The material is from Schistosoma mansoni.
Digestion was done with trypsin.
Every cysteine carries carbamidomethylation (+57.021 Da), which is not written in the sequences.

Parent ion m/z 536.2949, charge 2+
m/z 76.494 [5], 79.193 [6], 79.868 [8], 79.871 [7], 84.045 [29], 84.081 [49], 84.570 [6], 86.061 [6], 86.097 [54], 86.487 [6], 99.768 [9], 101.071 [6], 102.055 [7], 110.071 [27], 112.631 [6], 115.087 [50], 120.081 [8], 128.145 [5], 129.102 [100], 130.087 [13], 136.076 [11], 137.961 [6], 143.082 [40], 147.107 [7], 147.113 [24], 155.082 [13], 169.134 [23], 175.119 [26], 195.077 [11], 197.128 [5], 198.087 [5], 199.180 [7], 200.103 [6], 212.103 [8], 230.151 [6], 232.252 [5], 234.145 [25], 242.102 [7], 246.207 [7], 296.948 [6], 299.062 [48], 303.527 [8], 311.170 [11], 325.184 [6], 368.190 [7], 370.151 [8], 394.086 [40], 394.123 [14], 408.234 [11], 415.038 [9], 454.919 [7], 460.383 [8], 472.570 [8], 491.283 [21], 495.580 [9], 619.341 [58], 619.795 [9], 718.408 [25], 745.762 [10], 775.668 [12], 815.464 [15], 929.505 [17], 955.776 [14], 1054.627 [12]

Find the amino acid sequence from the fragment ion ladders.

A neutral mass of 1070.575 Da follows from the precursor at m/z 536.2949 with charge 2+.

y series (read from the C-terminus; start 19.018, water plus a proton):
y1 147.113: +128.095 = K
y2 234.145: +87.032 = S
y ion 491.283: +257.138 = a gap consistent with E + K, or R + T
y ion 619.341: +128.058 = Q
y ion 718.408: +99.067 = V
y ion 815.464: +97.056 = P
y ion 929.505: +114.041 = a mass that would fit N, or G + G
The whole peptide (MH+) lies 142.08 above the last y ion, matching a mass that would fit A + A

Series: b; read from: N-terminus; start: a proton (1.007):
b2 143.082: +142.075 = a mass that would fit A + A
b3 200.103: +57.021 = G

Joining the ladders at b 200.103 and y 815.464: 57.02 = G

Result: [142.075]GGPVQ[257.138]SK, incomplete where a mass is shown.

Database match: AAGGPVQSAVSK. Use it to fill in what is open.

142.075 = AA (calculated 142.074)
257.138 = SAV (calculated 257.138)
Peptide mass: 1070.572 Da (calculated).

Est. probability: 99%
Explained peaks: 147.113 = y1, 234.145 = y2, 491.283 = y5, 619.341 = y6, 718.408 = y7, 815.464 = y8, 408.234 = y8++, 929.505 = y10, 143.082 = b2, 200.103 = b3, 129.102 = y1-H2O, 130.087 = y1-NH3, 115.087 = a2, 212.103 = internal GGP, 311.170 = internal GGPV, 84.045 = imm. Q-NH3, 84.081 = imm. K-NH3, 101.071 = imm. Q